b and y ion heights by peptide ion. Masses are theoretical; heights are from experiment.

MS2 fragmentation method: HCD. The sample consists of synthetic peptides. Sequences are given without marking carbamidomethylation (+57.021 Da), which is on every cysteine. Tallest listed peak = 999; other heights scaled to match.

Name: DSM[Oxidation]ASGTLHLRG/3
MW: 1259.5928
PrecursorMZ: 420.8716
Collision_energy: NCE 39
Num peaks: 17
203.066 85 b2
232.140 203 y2
241.645 409 y4^2
298.187 168 y5^2
345.224 725 y3
348.711 110 y6^2
350.102 62 b3
377.222 133 y7^2
420.738 286 y8^2
456.257 70 y9^2
482.283 999 y4
573.290 49 y11^2
595.367 310 y5
696.415 132 y6
753.437 242 y7
840.469 239 y8
911.506 45 y9

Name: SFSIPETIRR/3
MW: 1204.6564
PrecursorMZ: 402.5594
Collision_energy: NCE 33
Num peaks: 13
175.119 104 y1
235.108 86 b2
273.180 59 y4^2
322.140 21 b3
337.701 12 y5^2
386.227 999 y6^2
442.769 94 y7^2
444.304 7 y3
486.285 655 y8^2
545.352 22 y4
559.819 49 y9^2
674.394 18 y5
771.447 108 y6

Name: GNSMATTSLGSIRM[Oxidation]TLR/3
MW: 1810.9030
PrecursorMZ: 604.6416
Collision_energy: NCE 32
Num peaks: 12
172.072 216 b2
175.119 85 y1
259.104 208 b3
288.203 12 y2
475.266 20 y8^2
531.808 13 y9^2
575.324 105 y10^2
625.848 267 y11^2
676.372 650 y12^2
711.890 999 y13^2
777.411 229 y14^2
820.927 268 y15^2